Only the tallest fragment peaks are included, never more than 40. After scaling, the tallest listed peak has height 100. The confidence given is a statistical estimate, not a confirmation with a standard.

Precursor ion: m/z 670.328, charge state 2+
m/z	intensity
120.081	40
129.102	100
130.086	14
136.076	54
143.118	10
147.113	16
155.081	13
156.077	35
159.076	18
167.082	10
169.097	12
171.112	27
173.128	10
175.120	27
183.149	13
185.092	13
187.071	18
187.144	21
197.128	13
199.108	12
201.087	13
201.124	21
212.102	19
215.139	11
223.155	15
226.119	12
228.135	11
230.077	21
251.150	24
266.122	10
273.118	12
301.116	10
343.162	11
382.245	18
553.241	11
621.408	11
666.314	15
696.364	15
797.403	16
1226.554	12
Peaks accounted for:
mz,ion
382.245,y3
696.364,y7
797.403,y8
1226.554,y13
171.112,b2
228.135,b3
343.162,b4
143.118,a2
Ranked matches:
* IGGDAETGEGAHIL (very strong, 99%)
PTMs: none; Molecular formula: C56H90N16O22; Matched intensity: 16%; Cleavages seen: 7 of 13; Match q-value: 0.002; Neutral mass: 1338.641 Da

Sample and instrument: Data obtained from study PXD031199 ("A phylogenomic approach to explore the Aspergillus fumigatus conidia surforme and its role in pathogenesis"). Peptides were produced with trypsin as the protease. Instrument used: Q Exactive HF.